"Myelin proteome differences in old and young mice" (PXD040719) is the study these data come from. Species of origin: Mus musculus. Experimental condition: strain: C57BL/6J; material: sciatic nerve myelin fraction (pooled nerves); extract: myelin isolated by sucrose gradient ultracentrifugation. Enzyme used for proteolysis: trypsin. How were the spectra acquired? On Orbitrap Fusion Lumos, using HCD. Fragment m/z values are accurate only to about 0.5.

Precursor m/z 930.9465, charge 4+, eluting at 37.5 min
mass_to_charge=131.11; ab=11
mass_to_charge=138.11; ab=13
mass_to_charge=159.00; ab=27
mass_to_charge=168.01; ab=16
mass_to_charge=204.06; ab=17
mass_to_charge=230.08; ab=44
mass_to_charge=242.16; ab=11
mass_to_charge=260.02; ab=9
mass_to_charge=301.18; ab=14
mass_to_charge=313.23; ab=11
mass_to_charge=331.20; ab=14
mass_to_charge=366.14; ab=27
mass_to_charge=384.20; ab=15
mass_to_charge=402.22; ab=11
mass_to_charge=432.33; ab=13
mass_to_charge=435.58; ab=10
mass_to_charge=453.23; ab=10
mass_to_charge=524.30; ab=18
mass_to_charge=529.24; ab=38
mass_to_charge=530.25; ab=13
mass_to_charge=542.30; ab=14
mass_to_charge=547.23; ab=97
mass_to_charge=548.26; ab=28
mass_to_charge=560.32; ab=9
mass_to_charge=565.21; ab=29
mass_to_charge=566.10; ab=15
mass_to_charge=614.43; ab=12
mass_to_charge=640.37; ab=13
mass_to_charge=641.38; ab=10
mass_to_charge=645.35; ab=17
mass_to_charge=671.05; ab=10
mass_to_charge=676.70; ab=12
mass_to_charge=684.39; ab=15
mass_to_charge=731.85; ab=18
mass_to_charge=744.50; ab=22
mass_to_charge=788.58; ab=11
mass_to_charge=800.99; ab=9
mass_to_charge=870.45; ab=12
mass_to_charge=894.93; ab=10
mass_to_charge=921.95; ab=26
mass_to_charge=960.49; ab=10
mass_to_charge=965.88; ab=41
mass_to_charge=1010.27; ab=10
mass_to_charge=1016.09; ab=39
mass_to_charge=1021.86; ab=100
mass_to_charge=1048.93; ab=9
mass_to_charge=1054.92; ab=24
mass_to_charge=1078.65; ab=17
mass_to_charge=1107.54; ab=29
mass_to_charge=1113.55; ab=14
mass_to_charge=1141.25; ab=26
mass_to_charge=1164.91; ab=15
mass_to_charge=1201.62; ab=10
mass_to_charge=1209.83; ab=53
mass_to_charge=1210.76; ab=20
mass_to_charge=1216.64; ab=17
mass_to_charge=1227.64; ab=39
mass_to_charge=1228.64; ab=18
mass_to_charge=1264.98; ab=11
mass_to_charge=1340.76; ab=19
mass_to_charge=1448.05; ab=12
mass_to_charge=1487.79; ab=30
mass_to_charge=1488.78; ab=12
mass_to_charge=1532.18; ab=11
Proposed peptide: SAAATSAVPAPNHQPEVFCNQIFINNEWHDAVSR
Certainty: 99%
Close rivals: none
Calculated mass: 3719.7539 Da; Bond coverage: 16 of 33; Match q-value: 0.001; Observed mass: 3719.757 Da; Specificity: one end was not made by the enzyme; Residues the ladder does not order: S1-A3, S6-A7, P9-A10, P11-Q14, P15-C19, N20-I22, N26-E27, A31-R34
Peak labels: y4 (432.33); y5 (547.23); y6 (684.39); y7 (870.45); y9 (1113.55); y10 (1227.64); y10(2+) (614.43); y11 (1340.76); y11(2+) (671.05); y12 (1487.79); y12(2+) (744.50); y15(2+) (921.95); y20(2+) (1209.83); y24(2+) (1448.05); y24(3+) (965.88); y26(2+) (1532.18); y26(3+) (1021.86); y27(3+) (1054.92); y29(3+) (1107.54); y30(3+) (1141.25); y31(3+) (1164.91); b3 (230.08); b4 (301.18); b5 (402.22); b7 (560.32); y5-H2O (529.24); b5-H2O (384.20); b7-H2O (542.30); a2 (131.11); y13(2+) or y20-H2O(3+) (800.99); y5-H2O 13C (530.25); y5 13C (548.26); y10 13C (1228.64); y12 13C (1488.78)